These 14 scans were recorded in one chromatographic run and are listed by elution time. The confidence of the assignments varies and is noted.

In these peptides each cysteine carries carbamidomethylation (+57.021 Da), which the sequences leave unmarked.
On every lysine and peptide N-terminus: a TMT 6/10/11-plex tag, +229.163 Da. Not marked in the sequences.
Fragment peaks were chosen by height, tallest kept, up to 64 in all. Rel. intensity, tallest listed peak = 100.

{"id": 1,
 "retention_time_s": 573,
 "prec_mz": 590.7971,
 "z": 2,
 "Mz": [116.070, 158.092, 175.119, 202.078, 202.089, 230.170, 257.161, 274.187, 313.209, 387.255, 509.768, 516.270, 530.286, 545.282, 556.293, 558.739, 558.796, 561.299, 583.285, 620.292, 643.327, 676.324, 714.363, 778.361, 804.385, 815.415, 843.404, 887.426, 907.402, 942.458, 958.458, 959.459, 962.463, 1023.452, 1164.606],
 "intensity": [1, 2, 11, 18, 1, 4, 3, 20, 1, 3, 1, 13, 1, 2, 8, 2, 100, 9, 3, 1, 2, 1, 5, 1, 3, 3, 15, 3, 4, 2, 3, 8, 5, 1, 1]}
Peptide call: M(ox)QDSAEVR
Probability correct: 99%
Competing matches: n/a
Modified residues: oxidation on M1
Residues the ladder does not order: S4-A5
Identified fragments:
mz,ion
158.092,y1-NH3
175.119,y1
230.170,intact tag
257.161,y2-NH3
274.187,y2
556.293,b3-CH4SO
558.796,precursor-CH4SO++
561.299,y5
620.292,b3
643.327,b4-CH4SO
676.324,y6
714.363,b5-CH4SO
778.361,b5
804.385,y7
843.404,b6-CH4SO
907.402,b6

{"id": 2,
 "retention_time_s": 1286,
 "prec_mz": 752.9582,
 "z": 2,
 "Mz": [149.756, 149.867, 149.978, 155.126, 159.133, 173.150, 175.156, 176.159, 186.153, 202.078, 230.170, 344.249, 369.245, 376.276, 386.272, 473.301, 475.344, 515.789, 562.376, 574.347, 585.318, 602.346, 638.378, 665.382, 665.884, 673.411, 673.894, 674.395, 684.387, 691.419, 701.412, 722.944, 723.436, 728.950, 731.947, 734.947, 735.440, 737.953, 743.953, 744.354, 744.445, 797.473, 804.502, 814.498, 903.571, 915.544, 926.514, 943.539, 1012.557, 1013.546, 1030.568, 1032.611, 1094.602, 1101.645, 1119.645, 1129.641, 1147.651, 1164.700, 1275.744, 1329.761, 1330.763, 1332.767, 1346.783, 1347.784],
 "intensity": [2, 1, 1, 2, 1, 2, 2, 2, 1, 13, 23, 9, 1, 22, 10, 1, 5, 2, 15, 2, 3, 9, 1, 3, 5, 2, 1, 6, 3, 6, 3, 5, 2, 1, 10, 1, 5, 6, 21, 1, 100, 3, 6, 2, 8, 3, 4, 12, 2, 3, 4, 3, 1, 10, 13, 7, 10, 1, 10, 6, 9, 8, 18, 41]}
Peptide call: RSEVLESVK
Probability correct: 99%
Competing matches: n/a
Modified residues: only the fixed ones
Residues the ladder does not order: none
Identified fragments:
mz,ion
230.170,intact tag
376.276,y1
386.272,b1
473.301,b2
475.344,y2
515.789,b7++
562.376,y3
574.347,a3
585.318,b3-NH3
602.346,b3
673.411,y4-H2O
674.395,y4-NH3
684.387,b4-NH3
691.419,y4
701.412,b4
743.953,precursor-H2O++
744.445,precursor-NH3++
797.473,b5-NH3
804.502,y5
814.498,b5
903.571,y6
915.544,a6
926.514,b6-NH3
943.539,b6
1012.557,b7-H2O
1013.546,b7-NH3
1030.568,b7
1032.611,y7
1101.645,a8
1119.645,y8
1129.641,b8

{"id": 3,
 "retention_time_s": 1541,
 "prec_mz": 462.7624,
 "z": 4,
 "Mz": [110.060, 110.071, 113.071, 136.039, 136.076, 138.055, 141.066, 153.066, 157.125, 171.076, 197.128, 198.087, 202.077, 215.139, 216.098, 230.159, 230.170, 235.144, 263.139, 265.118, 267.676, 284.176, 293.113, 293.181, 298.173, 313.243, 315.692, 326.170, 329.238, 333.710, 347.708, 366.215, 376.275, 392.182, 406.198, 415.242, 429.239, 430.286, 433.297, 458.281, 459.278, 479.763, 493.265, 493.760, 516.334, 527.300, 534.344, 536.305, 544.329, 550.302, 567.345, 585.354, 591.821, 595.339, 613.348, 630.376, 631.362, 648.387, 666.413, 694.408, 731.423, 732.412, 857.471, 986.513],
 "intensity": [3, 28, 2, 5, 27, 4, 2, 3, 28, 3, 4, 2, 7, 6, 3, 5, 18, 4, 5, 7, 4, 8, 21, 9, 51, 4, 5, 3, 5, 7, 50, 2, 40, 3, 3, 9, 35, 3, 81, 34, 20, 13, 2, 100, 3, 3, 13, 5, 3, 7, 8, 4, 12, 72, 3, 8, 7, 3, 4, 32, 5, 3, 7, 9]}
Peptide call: VEHVYEITNTGK
Probability correct: 99%
Competing matches: n/a
Modified residues: only the fixed ones
Residues the ladder does not order: none
Identified fragments:
mz,ion
110.071,immonium H
136.076,immonium Y
197.128,int(IT-H2O)
198.087,int(TN-H2O)
215.139,int(IT)
216.098,int(TN)
230.170,intact tag
235.144,int(VY-CO)
263.139,int(VY)
265.118,int(YE-CO)
267.676,y3++
293.113,int(YE)
298.173,b3++
315.692,y4-H2O++
329.238,b1
347.708,b4++
366.215,y5-H2O++
376.275,y1
392.182,int(VYE)
406.198,int(YEI)
429.239,b5++
430.286,a2
433.297,y2
458.281,b2
493.760,b6++
516.334,y3-H2O
534.344,y3
550.302,b7++
567.345,a3
591.821,b8-H2O++
595.339,b3
630.376,y4-H2O
631.362,y4-NH3
648.387,y4
666.413,a4
694.408,b4
731.423,y5-H2O
732.412,y5-NH3
857.471,b5
986.513,b6

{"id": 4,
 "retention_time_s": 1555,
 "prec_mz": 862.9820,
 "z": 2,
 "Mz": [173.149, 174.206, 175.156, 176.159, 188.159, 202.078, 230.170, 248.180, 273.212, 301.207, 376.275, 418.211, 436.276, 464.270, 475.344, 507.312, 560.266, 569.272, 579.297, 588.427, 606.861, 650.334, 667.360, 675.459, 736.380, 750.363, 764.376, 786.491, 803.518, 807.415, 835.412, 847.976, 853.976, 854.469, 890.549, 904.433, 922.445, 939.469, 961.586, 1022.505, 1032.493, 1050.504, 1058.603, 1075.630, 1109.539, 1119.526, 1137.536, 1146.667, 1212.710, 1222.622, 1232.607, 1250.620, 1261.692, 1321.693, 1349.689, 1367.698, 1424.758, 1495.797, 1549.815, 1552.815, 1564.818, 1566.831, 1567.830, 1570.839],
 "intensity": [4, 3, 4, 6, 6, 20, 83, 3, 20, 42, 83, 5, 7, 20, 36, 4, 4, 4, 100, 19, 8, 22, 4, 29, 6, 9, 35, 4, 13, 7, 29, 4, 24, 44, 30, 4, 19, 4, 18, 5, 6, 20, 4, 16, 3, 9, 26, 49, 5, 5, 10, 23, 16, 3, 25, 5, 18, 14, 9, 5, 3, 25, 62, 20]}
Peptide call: AYDANASQSLVK
Probability correct: 99%
Competing matches: n/a
Modified residues: only the fixed ones
Residues the ladder does not order: none
Identified fragments:
mz,ion
230.170,intact tag
273.212,a1
301.207,b1
376.275,y1
436.276,a2
464.270,b2
475.344,y2
579.297,b3
588.427,y3
650.334,b4
675.459,y4
736.380,a5
764.376,b5
786.491,y5-NH3
803.518,y5
807.415,a6
835.412,b6
853.976,precursor-H2O++
854.469,precursor-NH3++
890.549,y6
904.433,b7-H2O
922.445,b7
961.586,y7
1022.505,a8
1032.493,b8-H2O
1050.504,b8
1058.603,y8-NH3
1075.630,y8
1109.539,a9
1119.526,b9-H2O
1137.536,b9
1146.667,y9
1222.622,a10
1232.607,b10-H2O
1250.620,b10
1261.692,y10
1321.693,a11
1349.689,b11
1424.758,y11

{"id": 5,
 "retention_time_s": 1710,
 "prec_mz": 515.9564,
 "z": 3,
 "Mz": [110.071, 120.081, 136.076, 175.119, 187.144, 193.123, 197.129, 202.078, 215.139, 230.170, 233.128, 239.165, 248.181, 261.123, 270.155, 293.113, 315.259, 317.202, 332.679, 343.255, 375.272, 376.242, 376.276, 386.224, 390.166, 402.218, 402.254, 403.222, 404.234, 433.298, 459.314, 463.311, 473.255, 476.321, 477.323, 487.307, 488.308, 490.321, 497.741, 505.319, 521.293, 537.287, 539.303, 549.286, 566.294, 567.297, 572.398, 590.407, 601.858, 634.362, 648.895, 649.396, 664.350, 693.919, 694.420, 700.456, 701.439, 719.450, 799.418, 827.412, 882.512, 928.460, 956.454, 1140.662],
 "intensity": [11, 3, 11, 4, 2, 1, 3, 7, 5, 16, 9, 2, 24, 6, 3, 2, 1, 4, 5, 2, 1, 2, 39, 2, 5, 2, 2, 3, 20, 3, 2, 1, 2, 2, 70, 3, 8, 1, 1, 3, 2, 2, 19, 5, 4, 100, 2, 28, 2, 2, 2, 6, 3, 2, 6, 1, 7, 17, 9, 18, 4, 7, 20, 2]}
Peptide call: SSYPYEITK
Probability correct: 99%
Competing matches: n/a
Modified residues: only the fixed ones
Residues the ladder does not order: none
Identified fragments:
mz,ion
136.076,immonium Y
187.144,int(IT-CO)
197.129,int(IT-H2O)
215.139,int(IT)
230.170,intact tag
233.128,int(YP-CO)
239.165,y2++
261.123,int(YP)
293.113,int(YE)
317.202,b1
376.242,a2
376.276,y1
386.224,b2-H2O
390.166,int(PYE)
404.234,b2
459.314,y2-H2O
477.323,y2
539.303,a3
549.286,b3-H2O
567.297,b3
572.398,y3-H2O
590.407,y3
664.350,b4
701.439,y4-H2O
719.450,y4
799.418,a5
827.412,b5
882.512,y5
928.460,a6
956.454,b6

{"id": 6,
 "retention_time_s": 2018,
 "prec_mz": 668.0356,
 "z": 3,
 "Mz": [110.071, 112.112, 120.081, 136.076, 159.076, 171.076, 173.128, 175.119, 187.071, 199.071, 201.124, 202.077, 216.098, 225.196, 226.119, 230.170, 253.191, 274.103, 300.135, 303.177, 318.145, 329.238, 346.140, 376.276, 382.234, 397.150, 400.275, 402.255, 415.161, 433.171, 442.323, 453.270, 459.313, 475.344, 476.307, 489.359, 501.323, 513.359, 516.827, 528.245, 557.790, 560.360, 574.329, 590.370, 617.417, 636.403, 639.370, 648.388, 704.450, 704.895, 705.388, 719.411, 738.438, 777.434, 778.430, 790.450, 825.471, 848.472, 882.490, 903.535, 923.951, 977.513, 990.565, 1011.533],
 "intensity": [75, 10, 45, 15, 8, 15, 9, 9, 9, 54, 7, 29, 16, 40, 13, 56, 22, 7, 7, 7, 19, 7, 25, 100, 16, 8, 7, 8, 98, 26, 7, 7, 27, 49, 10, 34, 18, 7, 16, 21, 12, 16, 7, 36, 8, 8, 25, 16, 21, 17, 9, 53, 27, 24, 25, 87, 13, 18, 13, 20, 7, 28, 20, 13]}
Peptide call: VFYVSGEESASQIK
Probability correct: 99%
Competing matches: n/a
Modified residues: only the fixed ones
Residues the ladder does not order: E8-A10
Identified fragments:
mz,ion
120.081,immonium F
136.076,immonium Y
230.170,intact tag
274.103,int(SGE)
329.238,b1
376.276,y1
476.307,b2
489.359,y2
617.417,y3
639.370,b3
704.450,y4
738.438,b4
825.471,b5
882.490,b6
1011.533,b7

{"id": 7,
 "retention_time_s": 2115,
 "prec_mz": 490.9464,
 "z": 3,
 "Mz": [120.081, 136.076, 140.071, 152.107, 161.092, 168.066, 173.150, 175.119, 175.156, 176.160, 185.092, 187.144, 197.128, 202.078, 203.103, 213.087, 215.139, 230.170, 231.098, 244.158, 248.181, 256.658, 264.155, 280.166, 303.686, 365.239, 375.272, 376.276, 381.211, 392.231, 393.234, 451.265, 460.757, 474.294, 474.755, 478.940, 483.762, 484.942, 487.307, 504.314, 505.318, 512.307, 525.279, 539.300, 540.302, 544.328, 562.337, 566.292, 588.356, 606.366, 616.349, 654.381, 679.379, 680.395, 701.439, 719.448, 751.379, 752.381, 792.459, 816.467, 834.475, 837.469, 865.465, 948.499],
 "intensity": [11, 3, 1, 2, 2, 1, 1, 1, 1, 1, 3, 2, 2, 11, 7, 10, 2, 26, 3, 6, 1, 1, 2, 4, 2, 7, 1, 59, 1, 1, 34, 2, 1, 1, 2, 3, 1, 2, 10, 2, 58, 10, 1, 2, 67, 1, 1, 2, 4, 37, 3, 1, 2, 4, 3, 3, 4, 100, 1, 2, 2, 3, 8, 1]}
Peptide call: YFPDLTEK
Probability correct: 99%
Competing matches: n/a
Modified residues: only the fixed ones
Residues the ladder does not order: none
Identified fragments:
mz,ion
120.081,immonium F
136.076,immonium Y
185.092,int(PD-CO)
187.144,int(LT-CO)
197.128,int(LT-H2O)
203.103,int(TE-CO)
213.087,int(PD)
215.139,int(LT)
230.170,intact tag
231.098,int(TE)
244.158,y2-H2O++
303.686,y3++
365.239,a1
376.276,y1
393.234,b1
484.942,precursor-H2O+++
487.307,y2-H2O
505.318,y2
512.307,a2
540.302,b2
588.356,y3-H2O
606.366,y3
701.439,y4-H2O
719.448,y4
752.381,b4
816.467,y5-H2O
834.475,y5
837.469,a5
865.465,b5
948.499,b6-H2O

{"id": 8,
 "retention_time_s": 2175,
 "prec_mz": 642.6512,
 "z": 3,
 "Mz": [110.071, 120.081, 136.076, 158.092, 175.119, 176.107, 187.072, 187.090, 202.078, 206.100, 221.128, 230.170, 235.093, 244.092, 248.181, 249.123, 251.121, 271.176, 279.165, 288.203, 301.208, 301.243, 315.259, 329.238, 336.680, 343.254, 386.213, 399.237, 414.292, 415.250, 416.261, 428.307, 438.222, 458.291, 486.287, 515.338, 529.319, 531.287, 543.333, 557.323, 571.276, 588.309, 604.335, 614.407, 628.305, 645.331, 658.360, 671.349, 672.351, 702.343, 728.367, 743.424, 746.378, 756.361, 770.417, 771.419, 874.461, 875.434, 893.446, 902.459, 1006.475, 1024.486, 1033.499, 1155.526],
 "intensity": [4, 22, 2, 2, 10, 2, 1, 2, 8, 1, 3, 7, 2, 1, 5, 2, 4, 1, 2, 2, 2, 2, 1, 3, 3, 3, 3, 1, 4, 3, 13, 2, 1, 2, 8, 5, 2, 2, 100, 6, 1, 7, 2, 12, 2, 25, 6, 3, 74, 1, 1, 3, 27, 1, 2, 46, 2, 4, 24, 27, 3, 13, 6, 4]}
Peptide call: ANAADVMMFTGGDQLR
Probability correct: 99%
Competing matches: n/a
Modified residues: only the fixed ones
Residues the ladder does not order: none
Identified fragments:
mz,ion
120.081,immonium F
158.092,y1-NH3
175.119,y1
187.072,int(AD)
221.128,int(FT-CO)
230.170,intact tag
244.092,int(DQ)
249.123,int(FT)
271.176,y2-NH3
288.203,y2
301.208,b1
399.237,y3-NH3
415.250,b2
416.261,y3
438.222,y8-H2O++
458.291,a3
486.287,b3
531.287,y4
557.323,b4
588.309,y5
628.305,y6-NH3
645.331,y6
672.351,b5
728.367,y7-H2O
743.424,a6
746.378,y7
771.419,b6
874.461,a7
875.434,y8-H2O
893.446,y8
902.459,b7
1006.475,y9-H2O
1024.486,y9
1033.499,b8
1155.526,y10

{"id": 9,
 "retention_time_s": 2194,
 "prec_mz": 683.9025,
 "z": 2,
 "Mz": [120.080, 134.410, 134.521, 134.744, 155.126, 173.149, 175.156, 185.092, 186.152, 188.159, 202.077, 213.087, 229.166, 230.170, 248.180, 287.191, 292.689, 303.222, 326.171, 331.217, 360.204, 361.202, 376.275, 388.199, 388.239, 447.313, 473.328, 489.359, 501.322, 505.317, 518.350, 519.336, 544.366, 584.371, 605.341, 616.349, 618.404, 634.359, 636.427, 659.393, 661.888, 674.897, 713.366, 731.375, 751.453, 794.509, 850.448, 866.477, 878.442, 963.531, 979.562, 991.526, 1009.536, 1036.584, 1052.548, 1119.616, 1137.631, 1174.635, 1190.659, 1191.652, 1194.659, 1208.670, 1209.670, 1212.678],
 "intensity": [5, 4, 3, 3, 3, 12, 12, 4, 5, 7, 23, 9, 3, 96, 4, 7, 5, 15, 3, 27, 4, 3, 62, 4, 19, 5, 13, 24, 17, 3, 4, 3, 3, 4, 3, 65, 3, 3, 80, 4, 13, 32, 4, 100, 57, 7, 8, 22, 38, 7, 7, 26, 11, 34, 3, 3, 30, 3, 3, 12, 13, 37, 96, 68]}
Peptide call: TGLDDFLK
Probability correct: 99%
Competing matches: n/a
Modified residues: only the fixed ones
Residues the ladder does not order: none
Identified fragments:
mz,ion
120.080,immonium F
230.170,intact tag
303.222,a1
331.217,b1
376.275,y1
388.239,b2
473.328,a3
489.359,y2
501.322,b3
616.349,b4
636.427,y3
674.897,precursor-H2O++
713.366,b5-H2O
731.375,b5
751.453,y4
850.448,a6
866.477,y5
878.442,b6
963.531,a7
979.562,y6
991.526,b7
1036.584,y7

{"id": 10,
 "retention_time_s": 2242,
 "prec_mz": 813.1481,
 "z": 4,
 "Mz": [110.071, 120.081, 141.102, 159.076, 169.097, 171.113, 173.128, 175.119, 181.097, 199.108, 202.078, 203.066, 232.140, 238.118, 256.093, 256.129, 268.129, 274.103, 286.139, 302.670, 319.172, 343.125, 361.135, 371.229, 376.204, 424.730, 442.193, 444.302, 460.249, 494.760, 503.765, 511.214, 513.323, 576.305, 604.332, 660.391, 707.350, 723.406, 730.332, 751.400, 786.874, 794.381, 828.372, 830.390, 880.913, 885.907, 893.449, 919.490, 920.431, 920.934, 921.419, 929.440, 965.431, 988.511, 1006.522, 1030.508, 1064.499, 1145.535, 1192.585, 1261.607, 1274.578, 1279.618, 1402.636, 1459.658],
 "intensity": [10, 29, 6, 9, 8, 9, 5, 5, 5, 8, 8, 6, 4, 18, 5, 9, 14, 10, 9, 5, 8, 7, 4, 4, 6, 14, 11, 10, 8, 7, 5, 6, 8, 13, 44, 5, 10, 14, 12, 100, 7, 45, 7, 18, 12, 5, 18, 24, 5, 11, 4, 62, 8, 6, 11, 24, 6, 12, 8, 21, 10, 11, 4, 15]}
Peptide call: TLCFPASADSIPTSLGQEDHVSMGSISGR
Probability correct: 99%
Competing matches: n/a
Modified residues: only the fixed ones
Residues the ladder does not order: T1-L2, P5-A6, A8-D9, G24-I26
Identified fragments:
mz,ion
110.071,immonium H
120.081,immonium F
141.102,int(PA-CO)
159.076,int(AS)
169.097,int(PA)
171.113,int(LG)
175.119,y1
181.097,int(PT-H2O)
199.108,int(PT)
203.066,int(DS)
232.140,y2
238.118,int(PAS-H2O)
256.093,int(SAD-H2O)
256.129,int(PAS)
268.129,int(PTS-H2O)
274.103,int(SAD)
286.139,int(PTS)
319.172,y3
361.135,int(SADS)
442.193,int(PASAD)
444.302,b2
576.305,y6
604.332,b3
707.350,y7
723.406,a4
730.332,y14++
751.400,b4
786.874,y15++
794.381,y8
830.390,y16++
880.913,y17++
893.449,y9
919.490,b6
920.431,y18-H2O++
920.934,y18-NH3++
929.440,y18++
988.511,b7-H2O
1006.522,b7
1030.508,y10
1145.535,y11
1192.585,b9
1261.607,b10-H2O
1274.578,y12
1279.618,b10
1402.636,y13
1459.658,y14

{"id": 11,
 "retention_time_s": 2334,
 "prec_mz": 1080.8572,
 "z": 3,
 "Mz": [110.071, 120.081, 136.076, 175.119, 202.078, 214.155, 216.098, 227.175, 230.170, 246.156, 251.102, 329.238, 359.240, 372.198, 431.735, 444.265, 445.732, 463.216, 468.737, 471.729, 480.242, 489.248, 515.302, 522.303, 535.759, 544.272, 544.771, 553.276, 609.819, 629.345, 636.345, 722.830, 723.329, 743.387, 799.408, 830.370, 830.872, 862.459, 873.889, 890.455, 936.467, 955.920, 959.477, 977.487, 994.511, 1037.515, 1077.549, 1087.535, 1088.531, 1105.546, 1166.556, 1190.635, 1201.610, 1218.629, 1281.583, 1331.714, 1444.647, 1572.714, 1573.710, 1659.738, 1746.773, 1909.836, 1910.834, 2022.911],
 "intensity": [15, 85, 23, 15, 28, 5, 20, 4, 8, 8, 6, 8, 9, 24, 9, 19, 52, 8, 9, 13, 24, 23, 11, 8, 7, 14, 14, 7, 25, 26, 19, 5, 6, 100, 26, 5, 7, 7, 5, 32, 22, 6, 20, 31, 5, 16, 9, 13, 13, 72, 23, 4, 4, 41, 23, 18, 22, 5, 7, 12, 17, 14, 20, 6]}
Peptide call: VDANNFSQIIYSSQYDETHYNYLAR
Probability correct: 99%
Competing matches: n/a
Modified residues: only the fixed ones
Residues the ladder does not order: none
Identified fragments:
mz,ion
110.071,immonium H
120.081,immonium F
136.076,immonium Y
175.119,y1
216.098,int(SQ)
227.175,int(II)
230.170,intact tag
246.156,y2
251.102,int(YS)
329.238,b1
359.240,y3
444.265,b2
468.737,y7++
515.302,b3
522.303,y4
629.345,b4
636.345,y5
722.830,y11++
723.329,y11++ isotope
743.387,b5
799.408,y6
830.370,y13++
830.872,y13++ isotope
862.459,a6
873.889,y14++
890.455,b6
936.467,y7
959.477,b7-H2O
977.487,b7
1037.515,y8
1077.549,a8
1087.535,b8-H2O
1088.531,b8-H2O isotope
1105.546,b8
1166.556,y9
1190.635,a9
1201.610,b9-NH3
1218.629,b9
1281.583,y10
1331.714,b10
1444.647,y11
1572.714,y12
1573.710,y12 isotope
1659.738,y13
1746.773,y14
1909.836,y15
1910.834,y15 isotope
2022.911,y16

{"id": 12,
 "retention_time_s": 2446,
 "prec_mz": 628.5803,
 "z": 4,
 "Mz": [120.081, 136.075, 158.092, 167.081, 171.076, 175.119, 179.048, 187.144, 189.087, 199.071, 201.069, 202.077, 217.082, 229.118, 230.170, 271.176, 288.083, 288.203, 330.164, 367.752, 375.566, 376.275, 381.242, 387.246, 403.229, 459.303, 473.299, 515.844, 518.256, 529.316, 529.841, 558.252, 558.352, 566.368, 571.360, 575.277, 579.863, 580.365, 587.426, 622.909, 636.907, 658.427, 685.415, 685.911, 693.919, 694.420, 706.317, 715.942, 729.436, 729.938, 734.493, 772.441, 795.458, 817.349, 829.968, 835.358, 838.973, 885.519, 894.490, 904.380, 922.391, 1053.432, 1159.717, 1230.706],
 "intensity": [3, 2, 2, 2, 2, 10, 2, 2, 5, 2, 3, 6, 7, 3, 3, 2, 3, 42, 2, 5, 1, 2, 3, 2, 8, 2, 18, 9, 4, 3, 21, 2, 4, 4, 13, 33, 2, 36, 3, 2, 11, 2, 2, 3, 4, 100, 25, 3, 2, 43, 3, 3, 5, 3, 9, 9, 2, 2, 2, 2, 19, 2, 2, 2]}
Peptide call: KFPNLTIDAMSEMGDDLR
Probability correct: 99%
Competing matches: n/a
Modified residues: only the fixed ones
Residues the ladder does not order: P3-N4
Identified fragments:
mz,ion
120.081,immonium F
158.092,y1-NH3
175.119,y1
189.087,int(SE-CO)
199.071,int(SE-H2O)
217.082,int(SE)
229.118,int(ID)
230.170,intact tag
271.176,y2-NH3
288.083,int(GDD)
288.203,y2
330.164,int(TID)
367.752,b2++
403.229,y3
473.299,b4++
518.256,y4
529.841,b5++
558.252,y5-NH3
571.360,b6-H2O++
575.277,y5
580.365,b6++
587.426,b1
636.907,b7++
685.415,b8-H2O++
685.911,b8-NH3++
694.420,b8++
706.317,y6
729.938,b9++
734.493,b2
795.458,b10++
817.349,y7-H2O
829.968,b11-H2O++
835.358,y7
838.973,b11++
894.490,b12-H2O++
904.380,y8-H2O
922.391,y8
1053.432,y9
1159.717,b6

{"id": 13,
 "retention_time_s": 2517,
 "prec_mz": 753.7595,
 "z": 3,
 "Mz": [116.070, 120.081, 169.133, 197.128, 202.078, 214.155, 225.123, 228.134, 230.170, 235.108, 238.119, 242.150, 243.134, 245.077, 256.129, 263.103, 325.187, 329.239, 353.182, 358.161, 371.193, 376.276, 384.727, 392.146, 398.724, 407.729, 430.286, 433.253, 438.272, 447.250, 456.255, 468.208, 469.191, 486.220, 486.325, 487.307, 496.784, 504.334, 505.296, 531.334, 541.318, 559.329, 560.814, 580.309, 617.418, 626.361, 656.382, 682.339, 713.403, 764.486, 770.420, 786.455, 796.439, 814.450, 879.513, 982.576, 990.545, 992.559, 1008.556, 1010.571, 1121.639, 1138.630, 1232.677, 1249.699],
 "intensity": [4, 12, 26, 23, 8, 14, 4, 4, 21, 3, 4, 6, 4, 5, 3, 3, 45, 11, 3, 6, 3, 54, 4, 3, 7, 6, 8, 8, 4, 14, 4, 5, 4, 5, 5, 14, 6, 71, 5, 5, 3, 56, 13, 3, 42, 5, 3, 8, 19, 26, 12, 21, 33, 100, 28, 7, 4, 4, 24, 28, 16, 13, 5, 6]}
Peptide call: VTEPGTPVQLEDFLQK
Probability correct: 50%
Competing matches: VTEPGTPVQIEDFLQK 50%
Mass alone cannot separate the I and L versions.
Identified fragments, assuming the first:
mz,ion
120.081,immonium F
169.133,int(PV-CO)
197.128,int(PV)
214.155,int(QL-CO)
225.123,int(LE-H2O)
228.134,int(VQ)
230.170,intact tag
235.108,int(DF-CO)
238.119,int(PGT-H2O)
242.150,int(QL)
243.134,int(LE)
245.077,int(ED)
256.129,int(PGT)
263.103,int(DF)
325.187,int(PVQ)
329.239,b1
353.182,int(PGTP)
358.161,int(LED)
371.193,int(QLE)
376.276,y1
392.146,int(EDF)
430.286,b2
438.272,int(PVQL)
486.220,int(QLED)
486.325,y2-H2O
487.307,y2-NH3
504.334,y2
531.334,a3
541.318,b3-H2O
559.329,b3
580.309,int(PGTPVQ)
617.418,y3
656.382,b4
682.339,int(PVQLED)
713.403,b5
764.486,y4
786.455,a6
796.439,b6-H2O
814.450,b6
879.513,y5
982.576,a8
990.545,y6-H2O
992.559,b8-H2O
1008.556,y6
1010.571,b8
1121.639,y7
1138.630,b9
1232.677,y8-NH3
1249.699,y8

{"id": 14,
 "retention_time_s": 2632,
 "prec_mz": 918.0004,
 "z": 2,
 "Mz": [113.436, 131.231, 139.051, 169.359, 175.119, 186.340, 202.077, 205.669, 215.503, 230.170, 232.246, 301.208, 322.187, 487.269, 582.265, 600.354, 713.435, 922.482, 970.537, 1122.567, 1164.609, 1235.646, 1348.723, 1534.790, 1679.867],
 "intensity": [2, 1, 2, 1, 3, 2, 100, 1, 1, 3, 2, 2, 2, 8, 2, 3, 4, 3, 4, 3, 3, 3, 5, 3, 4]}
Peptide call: AADLIAEGVIAMEFR
Probability correct: 99%
Competing matches: n/a
Modified residues: only the fixed ones
Residues the ladder does not order: A2-D3, A6-E7, V9-A11, M12-E13
Identified fragments:
mz,ion
175.119,y1
230.170,intact tag
301.208,b1
322.187,y2
487.269,b3
582.265,y4
600.354,b4
713.435,b5
922.482,y8
970.537,b8
1122.567,y10
1235.646,y11
1348.723,y12
1534.790,y14

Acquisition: Taxon: Chryseobacterium sp. P567. Digest: trypsin. Spectra were recorded on Orbitrap Exploris 480 using HCD fragmentation.